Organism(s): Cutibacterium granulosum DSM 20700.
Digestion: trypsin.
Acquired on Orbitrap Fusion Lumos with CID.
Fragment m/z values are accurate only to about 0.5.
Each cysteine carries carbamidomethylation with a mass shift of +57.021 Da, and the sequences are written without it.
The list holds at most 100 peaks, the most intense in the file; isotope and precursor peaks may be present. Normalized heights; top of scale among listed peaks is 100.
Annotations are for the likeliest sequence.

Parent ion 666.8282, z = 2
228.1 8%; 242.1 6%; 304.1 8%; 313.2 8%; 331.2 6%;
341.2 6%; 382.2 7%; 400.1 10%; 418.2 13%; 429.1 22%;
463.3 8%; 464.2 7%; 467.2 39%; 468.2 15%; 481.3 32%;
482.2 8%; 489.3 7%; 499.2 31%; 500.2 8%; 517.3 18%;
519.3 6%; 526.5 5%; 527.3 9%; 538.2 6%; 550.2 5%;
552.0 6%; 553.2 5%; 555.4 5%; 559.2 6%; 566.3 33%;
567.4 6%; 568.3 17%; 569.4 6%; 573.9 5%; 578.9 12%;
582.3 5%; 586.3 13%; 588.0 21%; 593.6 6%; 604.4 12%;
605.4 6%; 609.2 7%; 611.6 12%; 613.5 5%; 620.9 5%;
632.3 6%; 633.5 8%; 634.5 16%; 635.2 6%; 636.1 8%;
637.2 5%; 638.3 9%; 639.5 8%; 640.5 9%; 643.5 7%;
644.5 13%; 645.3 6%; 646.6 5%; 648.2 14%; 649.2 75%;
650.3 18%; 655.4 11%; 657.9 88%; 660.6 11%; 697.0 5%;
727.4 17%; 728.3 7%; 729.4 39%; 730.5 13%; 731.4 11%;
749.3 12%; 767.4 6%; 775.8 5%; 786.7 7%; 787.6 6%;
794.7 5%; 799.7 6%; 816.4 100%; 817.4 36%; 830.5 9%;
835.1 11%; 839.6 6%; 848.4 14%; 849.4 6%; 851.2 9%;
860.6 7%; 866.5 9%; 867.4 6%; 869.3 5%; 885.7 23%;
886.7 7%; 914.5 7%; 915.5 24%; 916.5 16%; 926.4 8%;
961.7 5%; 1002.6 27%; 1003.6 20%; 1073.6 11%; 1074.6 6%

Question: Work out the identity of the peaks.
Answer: y6 = 816.4, precursor-H2O++ = 657.9, y5 = 729.4, y3 = 467.2, y6 iso1 = 817.4, y4 = 566.3, b6-H2O = 499.2, y8 = 1002.6, y7 = 915.5, y10++ = 588.0, y8 iso1 = 1003.6, b6 = 517.3, y7 iso1 = 916.5, y3 iso1 = 468.2, b9-H2O = 848.4, b7-H2O = 586.3, y5 iso1 = 730.5, b5 = 418.2, b8-H2O = 749.3, b7 = 604.4, y9 = 1073.6, y11++ = 638.3, b9 = 866.5, b4-H2O = 313.2, y2 = 304.1, b6-H2O iso1 = 500.2, a6 = 489.3, b4 = 331.2, b9 iso1 = 867.4, b9-H2O iso1 = 849.4, y4 iso1 = 567.4, b8 = 767.4, b7 iso1 = 605.4, y9 iso1 = 1074.6, b3-H2O = 242.1

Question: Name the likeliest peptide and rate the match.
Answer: GTTASVSYVYER, 0.99

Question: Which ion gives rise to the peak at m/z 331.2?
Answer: m/z 331.2 is labelled b4, which refers to the first 4 residues (GTTA), charge 1+.

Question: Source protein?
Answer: Type I phosphodiesterase/nucleotide pyrophosphatase (H641_01136, U1GJK3), residues 224 to 235; number of other genes with the same peptide: 2.

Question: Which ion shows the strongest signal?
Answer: m/z 816.4 is y6: the last 6 residues (SYVYER), charge 1+.

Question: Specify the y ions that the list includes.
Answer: y2, y3, y4, y5, y6, y7, y8, y9, y10 and y11.